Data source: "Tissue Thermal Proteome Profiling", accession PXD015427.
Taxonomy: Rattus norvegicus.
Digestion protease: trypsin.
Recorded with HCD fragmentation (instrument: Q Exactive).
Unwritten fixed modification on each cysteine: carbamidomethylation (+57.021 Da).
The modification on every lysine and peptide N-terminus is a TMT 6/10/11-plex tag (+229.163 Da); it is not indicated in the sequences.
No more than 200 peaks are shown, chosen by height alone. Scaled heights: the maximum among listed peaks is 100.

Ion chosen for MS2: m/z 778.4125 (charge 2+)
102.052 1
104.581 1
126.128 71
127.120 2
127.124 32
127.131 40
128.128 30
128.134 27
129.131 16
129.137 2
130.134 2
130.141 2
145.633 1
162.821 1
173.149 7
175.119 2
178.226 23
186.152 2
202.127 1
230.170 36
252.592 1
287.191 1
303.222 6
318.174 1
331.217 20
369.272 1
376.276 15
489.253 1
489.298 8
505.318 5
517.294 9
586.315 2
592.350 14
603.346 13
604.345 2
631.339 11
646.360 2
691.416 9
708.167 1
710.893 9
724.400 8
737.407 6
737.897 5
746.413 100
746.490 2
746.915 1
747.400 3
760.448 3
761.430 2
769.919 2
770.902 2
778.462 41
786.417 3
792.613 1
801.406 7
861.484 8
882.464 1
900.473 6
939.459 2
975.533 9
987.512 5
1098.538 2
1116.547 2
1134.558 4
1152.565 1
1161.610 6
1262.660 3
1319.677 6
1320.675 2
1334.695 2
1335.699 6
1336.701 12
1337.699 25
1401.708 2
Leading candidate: TWNM[Oxidation]SVSEK
Match probability: 99%
Molecular formula: C62[13C]8H112N14[15N]2O21S
Monoisotopic mass: 1554.8118 Da
Precursor mass error: -0.9 ppm
Share of listed intensity explained: 72%
Bonds covered: 7 of 8
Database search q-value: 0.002
Taxon: Rattus norvegicus
Order not fixed by the main ion series: M4-S5
Fragment annotation: 746.413: prec-CH4SO²⁺; 126.128: reporter ion; 127.131: reporter ion; 230.170: whole tag; 127.124: reporter ion; 128.128: reporter ion; 128.134: reporter ion; 331.217: b1; 129.131: reporter ion; 376.276: y1; 592.350: y3; 603.346: a3; 631.339: b3; 691.416: y4; 975.533: y7-CH4SO; 517.294: b2; 861.484: y6-CH4SO; 489.298: a2; 801.406: b5-CH4SO; 1161.610: y8-CH4SO; 303.222: a1; 900.473: b6-CH4SO; 505.318: y2; 987.512: b7-CH4SO; 130.134: reporter ion; 1116.547: b8-CH4SO; 129.137: reporter ion; 130.141: reporter ion; 127.120: reporter ion; 604.345: a3 M+1; 761.430: y5-NH3; 746.915: prec-CH4SO²⁺ M+1